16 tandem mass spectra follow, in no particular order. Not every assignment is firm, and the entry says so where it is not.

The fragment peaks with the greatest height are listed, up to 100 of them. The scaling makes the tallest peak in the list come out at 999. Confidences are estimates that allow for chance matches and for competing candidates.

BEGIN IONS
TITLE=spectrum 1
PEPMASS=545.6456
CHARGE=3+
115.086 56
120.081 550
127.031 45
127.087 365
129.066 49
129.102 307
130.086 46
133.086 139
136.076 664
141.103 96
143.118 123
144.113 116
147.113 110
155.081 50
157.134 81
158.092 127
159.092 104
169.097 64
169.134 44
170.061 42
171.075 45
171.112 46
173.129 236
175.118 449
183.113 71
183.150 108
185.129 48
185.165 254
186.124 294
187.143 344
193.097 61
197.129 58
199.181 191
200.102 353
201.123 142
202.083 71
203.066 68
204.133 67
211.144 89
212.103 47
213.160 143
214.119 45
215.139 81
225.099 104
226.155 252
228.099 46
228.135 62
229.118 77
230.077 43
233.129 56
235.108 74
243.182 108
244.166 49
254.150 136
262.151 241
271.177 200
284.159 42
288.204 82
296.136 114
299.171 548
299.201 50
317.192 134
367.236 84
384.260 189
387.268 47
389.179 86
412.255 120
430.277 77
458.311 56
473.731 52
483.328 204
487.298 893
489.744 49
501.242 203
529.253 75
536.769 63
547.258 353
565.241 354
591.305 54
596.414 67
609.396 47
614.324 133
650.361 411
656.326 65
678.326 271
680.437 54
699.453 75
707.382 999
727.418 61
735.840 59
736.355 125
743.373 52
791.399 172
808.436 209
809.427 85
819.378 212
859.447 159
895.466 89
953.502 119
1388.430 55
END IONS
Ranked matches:
1. K[+43.0058]VLVIGSSTGYGLAAR | 0.80
2. [+43.0058]-KVLVIGSSTGYGLAAR | 0.05
The peaks do not settle the modification site.
Fragment ions (best match): y1 (175.118); y3 (317.192); y4 (430.277); y5 (487.298); y6 (650.361); y7 (707.382); y8 (808.436); y9 (895.466); b2 (271.177); b3 (384.260); b4 (483.328); b5 (596.414); y1-NH3 (158.092); y8-NH3 (791.399); b2-NH3 (254.150); b2-H2O^2+ (127.087); b3-NH3 (367.236); a1 (144.113); a2 (243.182); imm Y (136.076)

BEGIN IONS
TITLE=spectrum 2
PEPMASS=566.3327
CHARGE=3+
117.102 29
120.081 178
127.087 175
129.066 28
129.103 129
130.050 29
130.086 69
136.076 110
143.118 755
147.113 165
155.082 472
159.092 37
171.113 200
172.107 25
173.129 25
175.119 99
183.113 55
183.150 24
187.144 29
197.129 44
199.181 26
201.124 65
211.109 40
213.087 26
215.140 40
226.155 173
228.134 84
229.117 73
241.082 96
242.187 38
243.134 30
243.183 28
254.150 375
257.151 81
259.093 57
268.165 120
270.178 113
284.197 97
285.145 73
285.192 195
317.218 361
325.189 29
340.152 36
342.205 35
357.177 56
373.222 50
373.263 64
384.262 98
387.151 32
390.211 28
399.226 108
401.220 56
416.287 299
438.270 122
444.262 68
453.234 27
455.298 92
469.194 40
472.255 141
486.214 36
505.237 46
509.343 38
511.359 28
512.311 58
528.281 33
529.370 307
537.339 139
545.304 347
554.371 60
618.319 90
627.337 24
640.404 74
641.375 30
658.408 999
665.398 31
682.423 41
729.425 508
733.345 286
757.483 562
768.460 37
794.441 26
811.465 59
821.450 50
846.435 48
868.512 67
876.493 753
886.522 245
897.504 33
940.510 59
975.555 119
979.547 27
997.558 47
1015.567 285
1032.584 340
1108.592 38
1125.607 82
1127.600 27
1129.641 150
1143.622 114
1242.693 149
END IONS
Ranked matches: none found

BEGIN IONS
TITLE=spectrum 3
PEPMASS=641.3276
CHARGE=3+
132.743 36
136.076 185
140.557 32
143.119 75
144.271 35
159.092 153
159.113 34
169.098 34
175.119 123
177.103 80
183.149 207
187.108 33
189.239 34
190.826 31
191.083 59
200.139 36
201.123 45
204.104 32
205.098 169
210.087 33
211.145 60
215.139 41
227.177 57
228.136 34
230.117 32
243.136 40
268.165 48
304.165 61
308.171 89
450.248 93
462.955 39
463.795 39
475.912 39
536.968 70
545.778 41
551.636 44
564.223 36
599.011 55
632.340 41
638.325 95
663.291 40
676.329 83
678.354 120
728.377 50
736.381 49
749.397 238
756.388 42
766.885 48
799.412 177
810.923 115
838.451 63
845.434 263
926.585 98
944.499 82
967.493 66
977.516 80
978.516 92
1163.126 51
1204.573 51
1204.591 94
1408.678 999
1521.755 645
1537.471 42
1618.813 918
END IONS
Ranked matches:
1. FGVPLGFGGPH[+57.0215]AAYFATR | 0.70
2. something else | 0.30
Fragment ions: y1 (175.119); y6 (728.377); y7 (799.412); y9^2+ (545.778); y11 (1204.591); y12^2+ (676.329); y13 (1408.678); y14 (1521.755); y15 (1618.813); b2 (205.098); b3 (304.165); a2 (177.103); int. PL-CO (183.149); int. PL (211.145); int. PLG (268.165); imm Y (136.076)

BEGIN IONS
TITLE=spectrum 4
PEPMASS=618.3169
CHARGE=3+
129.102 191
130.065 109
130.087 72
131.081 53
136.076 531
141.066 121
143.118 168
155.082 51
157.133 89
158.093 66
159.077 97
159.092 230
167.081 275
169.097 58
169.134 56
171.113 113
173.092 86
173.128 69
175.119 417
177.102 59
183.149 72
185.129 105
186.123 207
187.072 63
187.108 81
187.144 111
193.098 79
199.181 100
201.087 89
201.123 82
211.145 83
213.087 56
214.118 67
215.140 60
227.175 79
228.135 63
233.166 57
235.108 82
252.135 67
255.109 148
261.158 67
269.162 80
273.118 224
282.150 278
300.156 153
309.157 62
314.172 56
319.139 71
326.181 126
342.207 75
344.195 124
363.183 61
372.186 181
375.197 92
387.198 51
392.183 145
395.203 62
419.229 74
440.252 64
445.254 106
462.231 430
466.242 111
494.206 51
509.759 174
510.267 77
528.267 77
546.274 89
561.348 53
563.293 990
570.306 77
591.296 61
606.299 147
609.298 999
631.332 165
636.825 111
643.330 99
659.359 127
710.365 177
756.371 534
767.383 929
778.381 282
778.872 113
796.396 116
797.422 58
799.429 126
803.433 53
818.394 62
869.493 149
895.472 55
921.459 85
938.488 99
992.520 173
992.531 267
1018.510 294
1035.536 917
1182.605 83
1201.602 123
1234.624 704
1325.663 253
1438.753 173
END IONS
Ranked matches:
1. GTNVLADFPK[+43.0058]GFPAGYR | 0.90
Chemical formula: C85H125N23O24
Calculated monoisotopic mass: 1851.9268 Da
Cleavages seen: 12 of 16
Fragment ions: y1 (175.119); y3 (395.203); y4 (466.242); y5 (563.293); y5^2+ (282.150); y6 (710.365); y7 (767.383); y8 (938.488); y9 (1035.536); y10 (1182.605); b2 (159.077); b3 (273.118); b4 (372.186); b8 (818.394); y1-NH3 (158.093); y5-NH3 (546.274); y8-NH3 (921.459); y9-NH3 (1018.510); y9-NH3^2+ (509.759); b2-H2O (141.066); b3-H2O (255.109); b12-H2O^2+ (636.825); a2 (131.081); a4 (344.195); int. LAD (300.156); int. PK[+43.0058]G (326.181); int. PK[+43.0058]GFP (570.306); imm Y (136.076)

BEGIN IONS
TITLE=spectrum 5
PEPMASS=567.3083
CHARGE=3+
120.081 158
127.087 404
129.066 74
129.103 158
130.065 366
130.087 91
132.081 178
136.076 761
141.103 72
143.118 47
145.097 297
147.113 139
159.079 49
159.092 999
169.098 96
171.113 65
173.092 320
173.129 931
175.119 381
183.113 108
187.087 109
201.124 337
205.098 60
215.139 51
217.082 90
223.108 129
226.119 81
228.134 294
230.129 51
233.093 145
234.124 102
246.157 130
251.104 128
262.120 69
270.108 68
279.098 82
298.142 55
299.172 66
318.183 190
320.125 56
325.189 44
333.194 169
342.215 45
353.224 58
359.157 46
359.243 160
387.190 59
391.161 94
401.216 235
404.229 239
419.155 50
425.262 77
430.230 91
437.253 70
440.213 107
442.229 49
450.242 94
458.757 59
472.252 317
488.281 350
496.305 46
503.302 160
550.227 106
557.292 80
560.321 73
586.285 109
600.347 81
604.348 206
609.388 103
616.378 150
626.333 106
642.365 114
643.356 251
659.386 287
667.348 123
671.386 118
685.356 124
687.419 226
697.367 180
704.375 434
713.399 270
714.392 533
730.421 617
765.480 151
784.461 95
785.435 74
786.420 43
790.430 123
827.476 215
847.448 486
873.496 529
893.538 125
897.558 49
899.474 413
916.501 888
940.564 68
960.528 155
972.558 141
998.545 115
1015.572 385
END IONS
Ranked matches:
1. AGVAADTVVWAK[+43.0058]ELAR | 0.90
Chemical formula: C75H122N22O23
Calculated monoisotopic mass: 1698.9053 Da
Cleavages seen: 12 of 15
Fragment ions: y1 (175.119); y2 (246.157); y3 (359.243); y4 (488.281); y5 (659.386); y6 (730.421); y7 (916.501); y7^2+ (458.757); y8 (1015.572); b2 (129.066); b3 (228.134); b4 (299.172); b7 (586.285); b8 (685.356); y3-NH3 (342.215); y5-NH3 (642.365); y6-NH3 (713.399); y7-NH3 (899.474); y7-NH3^2+ (450.242); y8-NH3 (998.545); b8-H2O (667.348); int. AADT (359.157); int. ADTV (387.190); imm W (159.092)

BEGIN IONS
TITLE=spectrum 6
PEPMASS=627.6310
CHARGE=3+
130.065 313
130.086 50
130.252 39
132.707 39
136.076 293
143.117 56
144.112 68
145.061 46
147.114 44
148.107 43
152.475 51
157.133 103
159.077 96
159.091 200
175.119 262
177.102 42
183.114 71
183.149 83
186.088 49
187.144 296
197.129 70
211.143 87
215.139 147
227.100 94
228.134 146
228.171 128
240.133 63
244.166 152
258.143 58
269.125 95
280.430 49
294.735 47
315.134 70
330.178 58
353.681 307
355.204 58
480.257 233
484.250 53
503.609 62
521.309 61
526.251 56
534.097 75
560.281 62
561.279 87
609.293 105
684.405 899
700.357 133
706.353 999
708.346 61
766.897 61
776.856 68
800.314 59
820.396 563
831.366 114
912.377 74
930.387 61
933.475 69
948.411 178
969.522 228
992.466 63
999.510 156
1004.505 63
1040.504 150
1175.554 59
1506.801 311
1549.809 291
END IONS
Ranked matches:
1. EKN[+0.9840]GSSWSAINPEYAAR | 0.90
Chemical formula: C81H121N23O29
Calculated monoisotopic mass: 1879.8701 Da
Cleavages seen: 8 of 16
Fragment ions: y1 (175.119); y4 (480.257); y5 (609.293); y6 (706.353); y6^2+ (353.681); y7 (820.396); y8 (933.475); y9 (1004.505); b2 (258.143); b9 (948.411); b11 (1175.554); b2-H2O (240.133); b9-H2O (930.387); imm Y (136.076); imm W (159.091)

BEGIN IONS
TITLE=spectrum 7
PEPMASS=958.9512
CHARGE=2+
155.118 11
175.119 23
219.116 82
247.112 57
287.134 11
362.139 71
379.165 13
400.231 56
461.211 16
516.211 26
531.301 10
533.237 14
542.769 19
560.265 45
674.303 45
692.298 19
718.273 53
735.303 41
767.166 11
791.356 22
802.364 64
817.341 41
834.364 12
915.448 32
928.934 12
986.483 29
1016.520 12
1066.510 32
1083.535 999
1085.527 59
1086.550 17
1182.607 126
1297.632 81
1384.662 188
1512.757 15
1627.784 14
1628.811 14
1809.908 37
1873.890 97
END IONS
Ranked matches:
1. M[+15.9949]VDK[+43.0058]SDVPALQNC[+57.0215]PQR | 0.90
Chemical formula: C77H129N25O28S2
Calculated monoisotopic mass: 1915.8880 Da
Cleavages seen: 13 of 15
Fragment ions: y1 (175.119); y3 (400.231); y4 (560.265); y5 (674.303); y6 (802.364); y7 (915.448); y8 (986.483); y9 (1083.535); y10 (1182.607); y11 (1297.632); y12 (1384.662); b2 (247.112); b3 (362.139); b4 (533.237); b6 (735.303); b7 (834.364); y9-NH3 (1066.510); b4-NH3 (516.211); b6-NH3 (718.273); b7-NH3 (817.341); a2 (219.116); int. DK[+43.0058] (287.134)

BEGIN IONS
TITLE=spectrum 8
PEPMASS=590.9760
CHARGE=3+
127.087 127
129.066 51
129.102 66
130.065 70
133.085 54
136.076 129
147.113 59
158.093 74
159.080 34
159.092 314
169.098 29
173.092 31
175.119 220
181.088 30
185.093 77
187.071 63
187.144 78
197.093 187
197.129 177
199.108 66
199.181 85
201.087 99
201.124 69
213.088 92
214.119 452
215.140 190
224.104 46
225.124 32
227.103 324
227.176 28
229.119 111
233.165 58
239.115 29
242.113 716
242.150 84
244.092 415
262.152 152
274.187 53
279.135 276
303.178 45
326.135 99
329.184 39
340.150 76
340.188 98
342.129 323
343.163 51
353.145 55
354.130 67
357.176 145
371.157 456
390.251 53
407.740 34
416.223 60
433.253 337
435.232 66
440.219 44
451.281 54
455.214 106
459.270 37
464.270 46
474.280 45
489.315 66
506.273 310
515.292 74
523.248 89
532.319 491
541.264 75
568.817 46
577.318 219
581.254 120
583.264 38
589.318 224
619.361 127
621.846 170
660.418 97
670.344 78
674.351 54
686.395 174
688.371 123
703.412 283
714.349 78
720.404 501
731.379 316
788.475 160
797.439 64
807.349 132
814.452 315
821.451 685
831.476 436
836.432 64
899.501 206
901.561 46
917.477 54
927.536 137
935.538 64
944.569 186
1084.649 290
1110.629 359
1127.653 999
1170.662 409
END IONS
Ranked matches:
1. QELLEGLAWGEAK[+43.0058]QR | 0.25
2. something else | 0.75
Fragment ions: y1 (175.119); y2 (303.178); y3 (474.280); y5 (674.351); y6 (731.379); b6 (670.344); y1-NH3 (158.093); y6-NH3 (714.349); imm W (159.092)

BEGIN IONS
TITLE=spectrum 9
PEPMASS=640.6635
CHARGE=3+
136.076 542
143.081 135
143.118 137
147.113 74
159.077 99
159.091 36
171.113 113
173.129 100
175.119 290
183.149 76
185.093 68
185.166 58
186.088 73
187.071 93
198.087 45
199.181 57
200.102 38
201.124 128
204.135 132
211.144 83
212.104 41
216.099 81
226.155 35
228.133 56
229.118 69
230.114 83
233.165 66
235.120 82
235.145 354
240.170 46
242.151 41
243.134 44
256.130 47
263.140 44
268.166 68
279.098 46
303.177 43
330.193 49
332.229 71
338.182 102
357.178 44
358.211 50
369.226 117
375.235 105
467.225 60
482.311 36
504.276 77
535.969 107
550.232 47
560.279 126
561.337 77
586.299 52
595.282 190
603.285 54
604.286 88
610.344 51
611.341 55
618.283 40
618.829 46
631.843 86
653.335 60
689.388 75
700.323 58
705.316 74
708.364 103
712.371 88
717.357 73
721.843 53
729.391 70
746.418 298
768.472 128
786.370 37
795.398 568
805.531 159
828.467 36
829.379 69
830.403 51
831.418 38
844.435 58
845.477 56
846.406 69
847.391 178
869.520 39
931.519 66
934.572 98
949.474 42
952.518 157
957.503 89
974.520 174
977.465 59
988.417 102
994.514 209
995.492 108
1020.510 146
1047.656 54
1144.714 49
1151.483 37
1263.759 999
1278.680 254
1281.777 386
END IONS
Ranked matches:
1. AASPTSANFVEVGQSVK[+100.0160]K | 0.25
2. AASPTSANFVEVGQSVKK[+100.0160] | 0.15
3. something else | 0.60
The peaks do not settle the modification site.
Fragment ions (best match): y1 (147.113); y5 (689.388); y6 (746.418); y7 (845.477); y8 (974.520); b2 (143.081); b3 (230.114); b8 (700.323); b9 (847.391); y6-NH3 (729.391); y8-NH3 (957.503); b3-H2O (212.104); b9-H2O (829.379)

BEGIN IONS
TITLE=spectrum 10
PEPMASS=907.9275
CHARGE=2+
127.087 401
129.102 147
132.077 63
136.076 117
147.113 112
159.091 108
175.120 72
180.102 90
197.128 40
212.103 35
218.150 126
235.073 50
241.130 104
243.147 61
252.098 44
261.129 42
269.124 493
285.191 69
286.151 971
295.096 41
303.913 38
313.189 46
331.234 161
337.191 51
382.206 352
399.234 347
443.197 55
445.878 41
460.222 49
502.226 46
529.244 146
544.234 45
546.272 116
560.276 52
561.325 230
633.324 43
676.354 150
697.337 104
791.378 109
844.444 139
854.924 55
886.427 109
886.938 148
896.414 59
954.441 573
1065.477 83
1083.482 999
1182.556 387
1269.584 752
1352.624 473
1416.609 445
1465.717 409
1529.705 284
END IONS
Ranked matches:
1. NK[+43.0058]LM[+15.9949]SVEYDDTELAK | 0.90
Chemical formula: C76H123N19O30S
Calculated monoisotopic mass: 1813.8404 Da
Cleavages seen: 12 of 14
Fragment ions: y1 (147.113); y2 (218.150); y3 (331.234); y5 (561.325); y6 (676.354); y7 (791.378); y8 (954.441); y9 (1083.482); y10 (1182.556); y11 (1269.584); y12 (1416.609); y13 (1529.705); b2 (286.151); b3 (399.234); b4 (546.272); y1-H2O (129.102); y9-H2O (1065.477); y12-CH4SO (1352.624); b2-NH3 (269.124); b3-NH3 (382.206); b4-NH3 (529.244); int. M[+15.9949]S (235.073); int. LM[+15.9949] (261.129); int. K[+43.0058]L (285.191); imm Y (136.076)

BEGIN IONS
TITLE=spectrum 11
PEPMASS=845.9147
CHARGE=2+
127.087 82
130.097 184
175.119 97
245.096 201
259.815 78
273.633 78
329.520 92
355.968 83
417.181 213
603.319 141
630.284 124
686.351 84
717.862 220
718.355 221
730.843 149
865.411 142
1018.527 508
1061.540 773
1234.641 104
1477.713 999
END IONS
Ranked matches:
1. GGVPM[+15.9949]ATPVFDGAK[+43.0058]ER | 0.35
2. something else | 0.65
Fragment ions: y1 (175.119); y5 (603.319); y6 (718.355); y7 (865.411); y9 (1061.540); y13 (1477.713); b7 (630.284); y13-NH3^2+ (730.843); int. PM[+15.9949] (245.096); int. PM[+15.9949]AT (417.181)

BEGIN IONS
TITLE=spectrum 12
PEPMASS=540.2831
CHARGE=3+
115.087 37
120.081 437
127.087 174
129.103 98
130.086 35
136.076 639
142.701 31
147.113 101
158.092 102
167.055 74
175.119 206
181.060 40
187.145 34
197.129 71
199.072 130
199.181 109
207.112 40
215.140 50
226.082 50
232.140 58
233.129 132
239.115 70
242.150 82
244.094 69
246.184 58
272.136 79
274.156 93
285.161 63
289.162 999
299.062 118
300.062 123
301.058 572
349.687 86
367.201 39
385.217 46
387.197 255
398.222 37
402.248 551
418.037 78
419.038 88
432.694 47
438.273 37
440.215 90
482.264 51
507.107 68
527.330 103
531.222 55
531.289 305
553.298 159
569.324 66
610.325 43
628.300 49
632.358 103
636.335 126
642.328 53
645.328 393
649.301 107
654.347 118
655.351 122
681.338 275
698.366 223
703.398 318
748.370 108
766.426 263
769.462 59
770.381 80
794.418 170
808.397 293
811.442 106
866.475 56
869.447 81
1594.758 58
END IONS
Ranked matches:
1. K[+43.0058]FLHEIYNEIGGR | 0.80
2. [+43.0058]-KFLHEIYNEIGGR | 0.05
The peaks do not settle the modification site.
Fragment ions (best match): y1 (175.119); y2 (232.140); y3 (289.162); y4 (402.248); y5 (531.289); y6 (645.328); y7 (808.397); b4 (569.324); b4^2+ (285.161); b5 (698.366); b5^2+ (349.687); b6 (811.442); y1-NH3 (158.092); y3-NH3 (272.136); y4-NH3 (385.217); y6-NH3 (628.300); y11-NH3^2+ (642.328); b5-NH3 (681.338); b6-NH3 (794.418); int. NE-H2O (226.082); int. NE (244.094); int. FLH (398.222); imm F (120.081); imm Y (136.076)

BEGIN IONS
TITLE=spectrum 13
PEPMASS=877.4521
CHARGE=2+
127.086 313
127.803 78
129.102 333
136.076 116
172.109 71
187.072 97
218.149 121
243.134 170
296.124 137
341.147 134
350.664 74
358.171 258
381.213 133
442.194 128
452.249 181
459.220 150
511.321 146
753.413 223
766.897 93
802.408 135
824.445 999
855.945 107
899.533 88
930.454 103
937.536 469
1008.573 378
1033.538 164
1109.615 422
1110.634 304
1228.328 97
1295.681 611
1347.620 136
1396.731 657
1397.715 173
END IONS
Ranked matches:
1. GEK[+43.0058]TGETAIATTVAYAK | 0.90
Chemical formula: C75H124N20O28
Calculated monoisotopic mass: 1752.8894 Da
Cleavages seen: 11 of 16
Fragment ions: y2 (218.149); y3 (381.213); y4 (452.249); y7 (753.413); y8 (824.445); y9 (937.536); y10 (1008.573); y11 (1109.615); y13 (1295.681); y14 (1396.731); b2 (187.072); b3 (358.171); b4 (459.220); b9 (930.454); y1-H2O (129.102); b3-NH3 (341.147); b4-NH3 (442.194); imm Y (136.076)

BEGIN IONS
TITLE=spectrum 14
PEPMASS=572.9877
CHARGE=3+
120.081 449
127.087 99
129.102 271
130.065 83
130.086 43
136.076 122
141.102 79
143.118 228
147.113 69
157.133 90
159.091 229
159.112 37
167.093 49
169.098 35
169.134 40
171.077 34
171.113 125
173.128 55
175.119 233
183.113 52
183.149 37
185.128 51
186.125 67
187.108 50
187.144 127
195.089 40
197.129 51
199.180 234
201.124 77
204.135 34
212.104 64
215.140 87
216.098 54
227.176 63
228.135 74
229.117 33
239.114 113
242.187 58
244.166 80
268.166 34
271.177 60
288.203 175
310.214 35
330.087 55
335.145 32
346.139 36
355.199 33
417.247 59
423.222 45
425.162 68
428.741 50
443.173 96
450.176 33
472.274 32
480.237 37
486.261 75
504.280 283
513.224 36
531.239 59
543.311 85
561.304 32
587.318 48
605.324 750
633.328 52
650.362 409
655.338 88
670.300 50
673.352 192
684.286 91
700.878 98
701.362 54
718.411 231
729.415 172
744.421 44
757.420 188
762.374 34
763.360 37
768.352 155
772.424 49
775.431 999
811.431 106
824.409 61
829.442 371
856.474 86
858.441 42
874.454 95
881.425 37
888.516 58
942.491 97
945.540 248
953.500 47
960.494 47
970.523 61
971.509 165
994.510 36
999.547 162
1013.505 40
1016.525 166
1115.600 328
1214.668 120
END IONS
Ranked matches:
1. KITAD[+57.0215]SVGLGLTSELR | 0.65
2. [+57.0215]-KITADSVGLGLTSELR | 0.05
3. something else | 0.30
The peaks do not settle the modification site.
Fragment ions (best match): y1 (175.119); y2 (288.203); y3 (417.247); y4 (504.280); y5 (605.324); y6 (718.411); y7 (775.431); y8 (888.516); y9 (945.540); b2 (242.187); b6 (673.352); b7 (772.424); b8 (829.442); b10 (999.547); y2-NH3 (271.177); y4-H2O (486.261); y5-H2O (587.318); y7-H2O (757.420); b6-H2O (655.338); b8-H2O (811.431); a7 (744.421); int. GLG (228.135)

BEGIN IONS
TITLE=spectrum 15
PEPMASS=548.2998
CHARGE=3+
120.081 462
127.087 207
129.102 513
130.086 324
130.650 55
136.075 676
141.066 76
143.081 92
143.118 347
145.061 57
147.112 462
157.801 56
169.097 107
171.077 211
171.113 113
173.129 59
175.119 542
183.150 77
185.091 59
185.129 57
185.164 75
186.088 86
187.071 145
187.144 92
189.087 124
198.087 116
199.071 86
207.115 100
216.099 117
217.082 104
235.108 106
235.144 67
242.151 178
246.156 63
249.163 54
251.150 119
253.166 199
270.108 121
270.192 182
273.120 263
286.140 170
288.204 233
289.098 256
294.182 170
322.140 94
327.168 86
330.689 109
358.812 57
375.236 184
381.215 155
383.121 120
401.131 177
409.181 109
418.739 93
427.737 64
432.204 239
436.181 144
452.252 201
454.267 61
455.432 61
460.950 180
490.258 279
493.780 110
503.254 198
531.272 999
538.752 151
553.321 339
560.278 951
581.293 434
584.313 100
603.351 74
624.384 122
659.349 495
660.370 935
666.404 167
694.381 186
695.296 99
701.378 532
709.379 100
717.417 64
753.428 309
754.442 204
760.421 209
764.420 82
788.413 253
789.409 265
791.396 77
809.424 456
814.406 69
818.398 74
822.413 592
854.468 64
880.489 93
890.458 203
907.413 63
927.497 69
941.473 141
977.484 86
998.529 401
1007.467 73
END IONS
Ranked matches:
1. K[+43.0058]RPQISTEGLDISR | 0.80
2. something else | 0.20
Fragment ions: y1 (175.119); y3 (375.236); y4 (490.258); y5 (603.351); y6 (660.370); y6^2+ (330.689); y7 (789.409); y8 (890.458); y9 (977.484); b4 (553.321); b5 (666.404); b6 (753.428); b7 (854.468); b7-H2O^2+ (418.739)

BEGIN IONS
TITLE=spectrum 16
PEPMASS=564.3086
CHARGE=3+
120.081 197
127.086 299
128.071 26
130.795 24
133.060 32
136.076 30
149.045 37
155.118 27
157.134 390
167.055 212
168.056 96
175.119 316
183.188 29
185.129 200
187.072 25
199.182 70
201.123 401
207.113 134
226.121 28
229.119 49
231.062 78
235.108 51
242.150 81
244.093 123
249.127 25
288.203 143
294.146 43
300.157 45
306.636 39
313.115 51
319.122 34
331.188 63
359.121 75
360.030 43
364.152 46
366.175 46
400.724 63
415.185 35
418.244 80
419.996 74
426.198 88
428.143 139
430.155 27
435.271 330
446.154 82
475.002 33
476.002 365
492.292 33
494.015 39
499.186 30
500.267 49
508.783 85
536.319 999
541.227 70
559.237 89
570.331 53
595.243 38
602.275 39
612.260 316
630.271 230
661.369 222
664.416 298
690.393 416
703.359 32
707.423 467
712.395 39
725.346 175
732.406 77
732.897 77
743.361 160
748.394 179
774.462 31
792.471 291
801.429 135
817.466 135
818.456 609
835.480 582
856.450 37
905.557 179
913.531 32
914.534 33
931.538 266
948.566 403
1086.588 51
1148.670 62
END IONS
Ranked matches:
1. LADDQSLLQK[+43.0058]TFLR | 0.90
Chemical formula: C74H123N21O24
Calculated monoisotopic mass: 1689.9050 Da
Cleavages seen: 12 of 13
Fragment ions: y1 (175.119); y2 (288.203); y3 (435.271); y4 (536.319); y5 (707.423); y6 (835.480); y6^2+ (418.244); y7 (948.566); y9 (1148.670); b2 (185.129); b3 (300.157); b4 (415.185); b6 (630.271); b7 (743.361); b8 (856.450); y5-NH3 (690.393); y6-H2O (817.466); y6-NH3 (818.456); y7-NH3 (931.538); b6-H2O (612.260); b7-H2O (725.346); a2 (157.134); a6 (602.275); int. AD (187.072); int. SL (201.123); int. DD (231.062); int. LQ (242.150); int. DQ (244.093); int. DDQ (359.121); int. ADDQ (430.155); int. DDQS (446.154); imm F (120.081)

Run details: Species of origin: Pseudomonas aeruginosa BWHPSA046. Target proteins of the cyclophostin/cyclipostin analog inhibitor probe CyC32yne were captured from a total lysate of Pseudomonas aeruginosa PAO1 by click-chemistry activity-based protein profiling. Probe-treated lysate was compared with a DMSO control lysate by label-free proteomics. The digest was prepared with trypsin. Acquisition was done on Q Exactive Plus. These are deconvoluted peaks, so an ion of higher charge, the precursor included, can appear at its 1+ m/z.